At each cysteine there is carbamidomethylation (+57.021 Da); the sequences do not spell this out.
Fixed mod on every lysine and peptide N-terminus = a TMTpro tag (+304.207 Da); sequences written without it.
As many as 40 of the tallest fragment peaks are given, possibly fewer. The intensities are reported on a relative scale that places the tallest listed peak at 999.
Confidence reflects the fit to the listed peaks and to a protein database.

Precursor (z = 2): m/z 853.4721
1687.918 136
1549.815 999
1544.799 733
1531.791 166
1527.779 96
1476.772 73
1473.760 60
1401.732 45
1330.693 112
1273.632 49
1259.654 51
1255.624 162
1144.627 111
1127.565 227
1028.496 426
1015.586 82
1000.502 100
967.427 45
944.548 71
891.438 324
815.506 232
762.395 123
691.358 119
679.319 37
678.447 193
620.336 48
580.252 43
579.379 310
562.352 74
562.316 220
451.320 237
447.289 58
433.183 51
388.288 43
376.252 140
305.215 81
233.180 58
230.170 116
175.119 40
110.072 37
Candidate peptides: {"AADEAEHVQK": "99%"}
Modified residues: only the fixed ones | Formula: C61[13C]14H122N16[15N]4O24 | Calculated monoisotopic mass: 1704.9292 Da | Mass error: +0.3 ppm | Explained intensity: 55% | Backbone bonds with an ion: 9 of 9 | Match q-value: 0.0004 | Source protein: CAP-Gly domain-containing linker protein 1 isoform X1 (CLIP1, A0A9F5INY3) | Observed mass: 1704.930 Da | Order not fixed by the main ion series: none
Peaks accounted for:
m/z 110.072: imm H
m/z 305.215: tag ion
m/z 376.252: b1
m/z 447.289: b2
m/z 451.320: y1
m/z 562.316: b3
m/z 562.352: y2-17
m/z 579.379: y2
m/z 678.447: y3
m/z 691.358: b4
m/z 762.395: b5
m/z 815.506: y4
m/z 891.438: b6
m/z 944.548: y5
m/z 1000.502: a7
m/z 1015.586: y6
m/z 1028.496: b7
m/z 1127.565: b8
m/z 1144.627: y7
m/z 1255.624: b9
m/z 1259.654: y8
m/z 1330.693: y9

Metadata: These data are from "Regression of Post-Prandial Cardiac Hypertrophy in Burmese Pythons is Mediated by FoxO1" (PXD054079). Sample species: Python bivittatus. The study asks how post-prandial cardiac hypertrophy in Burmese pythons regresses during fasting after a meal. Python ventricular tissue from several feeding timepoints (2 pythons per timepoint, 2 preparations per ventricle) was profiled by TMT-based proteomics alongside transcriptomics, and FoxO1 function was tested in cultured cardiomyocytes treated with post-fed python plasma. Sample conditions: material: heart ventricle tissue; mixed: pooled feeding timepoints (TMT multiplex). The sample was digested using trypsin. Source instrument: Q Exactive HF-X. Peaks come from MaxQuant's processed lists, in which most multiply charged fragments are given as 1+.